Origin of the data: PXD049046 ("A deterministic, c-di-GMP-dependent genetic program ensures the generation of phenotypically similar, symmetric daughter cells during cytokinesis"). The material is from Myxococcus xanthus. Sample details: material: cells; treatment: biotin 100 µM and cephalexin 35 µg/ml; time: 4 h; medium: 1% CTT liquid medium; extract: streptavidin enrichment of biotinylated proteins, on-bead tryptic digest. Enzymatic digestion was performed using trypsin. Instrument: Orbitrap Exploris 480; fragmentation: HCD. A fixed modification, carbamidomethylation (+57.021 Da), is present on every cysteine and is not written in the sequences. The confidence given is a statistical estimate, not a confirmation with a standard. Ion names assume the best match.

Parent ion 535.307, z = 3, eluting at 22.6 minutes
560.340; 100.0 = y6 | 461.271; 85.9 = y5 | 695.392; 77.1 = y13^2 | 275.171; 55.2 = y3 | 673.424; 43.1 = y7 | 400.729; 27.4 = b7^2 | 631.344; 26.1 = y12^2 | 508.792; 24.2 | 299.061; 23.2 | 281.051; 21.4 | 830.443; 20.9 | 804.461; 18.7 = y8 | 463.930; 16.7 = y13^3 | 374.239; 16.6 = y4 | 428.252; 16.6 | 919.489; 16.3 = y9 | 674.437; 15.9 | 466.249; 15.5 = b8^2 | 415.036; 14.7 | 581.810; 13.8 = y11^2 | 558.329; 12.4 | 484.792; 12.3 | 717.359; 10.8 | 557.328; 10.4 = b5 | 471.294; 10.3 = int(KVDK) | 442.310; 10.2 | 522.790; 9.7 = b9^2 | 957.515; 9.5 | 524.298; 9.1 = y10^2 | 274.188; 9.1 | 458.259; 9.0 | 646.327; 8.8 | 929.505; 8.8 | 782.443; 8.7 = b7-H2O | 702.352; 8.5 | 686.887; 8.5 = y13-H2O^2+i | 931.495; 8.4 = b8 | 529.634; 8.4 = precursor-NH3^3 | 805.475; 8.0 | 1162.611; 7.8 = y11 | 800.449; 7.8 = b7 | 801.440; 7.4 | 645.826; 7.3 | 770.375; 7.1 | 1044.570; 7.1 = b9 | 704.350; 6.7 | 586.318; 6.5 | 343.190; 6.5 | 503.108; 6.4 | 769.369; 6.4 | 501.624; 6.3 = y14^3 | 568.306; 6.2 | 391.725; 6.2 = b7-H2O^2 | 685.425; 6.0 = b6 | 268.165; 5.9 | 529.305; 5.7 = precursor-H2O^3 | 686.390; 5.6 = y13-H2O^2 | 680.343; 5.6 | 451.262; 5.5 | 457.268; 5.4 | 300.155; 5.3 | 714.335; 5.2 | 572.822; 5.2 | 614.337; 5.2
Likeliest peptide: TLKVDKDMLVSVAGK [99%]
PTMs: none
Molecular formula: C70H126N18O22S
Calculated monoisotopic mass: 1602.9015 Da
Matched intensity: 65%
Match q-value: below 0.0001